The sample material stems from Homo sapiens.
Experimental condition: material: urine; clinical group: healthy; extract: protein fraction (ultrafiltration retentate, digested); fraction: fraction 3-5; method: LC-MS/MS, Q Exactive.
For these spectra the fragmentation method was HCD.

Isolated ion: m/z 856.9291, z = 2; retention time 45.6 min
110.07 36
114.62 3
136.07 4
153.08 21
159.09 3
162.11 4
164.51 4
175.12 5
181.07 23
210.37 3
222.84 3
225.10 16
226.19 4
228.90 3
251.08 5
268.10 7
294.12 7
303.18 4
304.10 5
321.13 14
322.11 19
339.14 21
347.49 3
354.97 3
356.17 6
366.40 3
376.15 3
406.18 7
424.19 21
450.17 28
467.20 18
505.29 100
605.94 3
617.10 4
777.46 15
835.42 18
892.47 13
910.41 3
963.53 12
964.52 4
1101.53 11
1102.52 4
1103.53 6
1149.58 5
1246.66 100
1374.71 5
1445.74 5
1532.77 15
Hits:
1. [Carbamyl]-HSAQPWADFTLLGAR (confidence 0.99)
Mods: carbamylation on the N-terminus | Chemical formula: C77H113N23O22 | Calculated mass: 1711.8431 Da | Bond coverage: 9 of 14 | From protein: Osteoclast-associated immunoglobulin-like receptor (OSCAR, Q8IYS5) | Position in protein: 174-188 | Taxon: Homo sapiens | Precursor neutral mass: 1711.844 Da | Residues whose order the peaks leave open: P5-W6, F9-L12, G13-A14
Fragment matches:
110.07 → immonium H
153.08 → a1
159.09 → immonium W
175.12 → y1
181.07 → b1
268.10 → b2
303.18 → y3
321.13 → b3-H2O
339.14 → b3
450.17 → b4-NH3
467.20 → b4
777.46 → y7
892.47 → y8
963.53 → y9
1246.66 → y11
1374.71 → y12
1445.74 → y13
1532.77 → y14